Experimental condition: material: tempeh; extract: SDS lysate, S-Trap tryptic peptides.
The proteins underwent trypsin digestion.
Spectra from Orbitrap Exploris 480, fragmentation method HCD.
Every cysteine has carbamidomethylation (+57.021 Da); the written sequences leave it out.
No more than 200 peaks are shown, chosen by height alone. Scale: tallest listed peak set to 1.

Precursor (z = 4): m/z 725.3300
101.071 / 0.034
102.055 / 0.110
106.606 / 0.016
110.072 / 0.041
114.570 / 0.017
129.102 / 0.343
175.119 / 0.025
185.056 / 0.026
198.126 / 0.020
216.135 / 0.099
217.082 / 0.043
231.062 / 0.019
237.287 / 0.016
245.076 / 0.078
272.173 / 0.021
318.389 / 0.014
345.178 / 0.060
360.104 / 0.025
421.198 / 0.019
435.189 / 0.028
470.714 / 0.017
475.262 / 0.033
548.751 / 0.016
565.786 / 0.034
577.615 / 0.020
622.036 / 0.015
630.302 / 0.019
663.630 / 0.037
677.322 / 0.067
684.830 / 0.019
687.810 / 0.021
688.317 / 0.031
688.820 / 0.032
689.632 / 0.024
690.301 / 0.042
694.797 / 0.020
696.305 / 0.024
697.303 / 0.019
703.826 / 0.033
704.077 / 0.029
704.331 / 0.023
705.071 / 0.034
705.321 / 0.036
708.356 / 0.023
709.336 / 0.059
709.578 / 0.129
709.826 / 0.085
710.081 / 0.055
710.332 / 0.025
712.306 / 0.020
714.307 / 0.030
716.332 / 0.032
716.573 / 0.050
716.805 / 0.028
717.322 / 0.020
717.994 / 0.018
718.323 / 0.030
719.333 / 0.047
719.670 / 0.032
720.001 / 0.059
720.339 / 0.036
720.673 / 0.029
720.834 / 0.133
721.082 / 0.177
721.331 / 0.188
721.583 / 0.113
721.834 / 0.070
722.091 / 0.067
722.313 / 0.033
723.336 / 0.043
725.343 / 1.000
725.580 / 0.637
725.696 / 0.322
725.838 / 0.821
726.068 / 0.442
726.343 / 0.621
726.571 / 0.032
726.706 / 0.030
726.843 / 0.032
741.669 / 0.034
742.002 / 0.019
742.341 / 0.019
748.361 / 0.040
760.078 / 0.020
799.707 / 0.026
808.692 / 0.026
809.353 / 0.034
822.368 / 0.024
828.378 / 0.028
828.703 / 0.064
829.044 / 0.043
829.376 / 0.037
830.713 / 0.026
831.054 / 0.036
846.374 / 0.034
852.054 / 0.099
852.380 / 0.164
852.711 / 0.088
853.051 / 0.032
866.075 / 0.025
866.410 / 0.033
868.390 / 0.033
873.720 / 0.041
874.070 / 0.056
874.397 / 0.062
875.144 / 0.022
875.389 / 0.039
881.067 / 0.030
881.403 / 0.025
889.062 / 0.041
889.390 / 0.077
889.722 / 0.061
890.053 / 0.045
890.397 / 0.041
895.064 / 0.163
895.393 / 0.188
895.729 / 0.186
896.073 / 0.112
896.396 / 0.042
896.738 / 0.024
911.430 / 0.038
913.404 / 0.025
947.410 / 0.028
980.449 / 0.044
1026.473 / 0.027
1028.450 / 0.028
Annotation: 175.119 y1 +R, 475.262 y4 +TAQ, 677.322 y6 +SD, 748.361 y7 +A, 911.430 y8 +Y, 1026.473 y9 +D, 828.378 y22 3+, 852.054 y23 3+ +A, 895.064 y24 3+ +E, 216.135 b2 +SK, 345.178 b3 +E, 435.189 b8 2+, 470.714 b9 2+ +A, 822.368 b15 2+, 808.692 b22 3+, 198.126 b2-H2O, 714.307 b7-H2O, 709.336 precursor-CH4SO 4+, 720.834 precursor-H2O 4+, 721.082 precursor-NH3 4+, 101.071 imm(Q), 102.055 imm(E), 110.072 imm(H), 721.331 precursor-NH3 4+ isotope, 721.583 precursor-NH3 4+ 2nd isotope, 721.834 precursor-NH3 4+ 3rd isotope, 895.393 y24 3+ isotope, 895.729 y24 3+ 2nd isotope
Putative peptide: SKEASNDHANDM(ox)AQKTKDYASDTAQR 0.90
Elemental formula: C115H184N38O48S; Theoretical neutral mass: 2897.2846 Da; Error: +2.2 ppm; Backbone bonds with an ion: 12 of 25; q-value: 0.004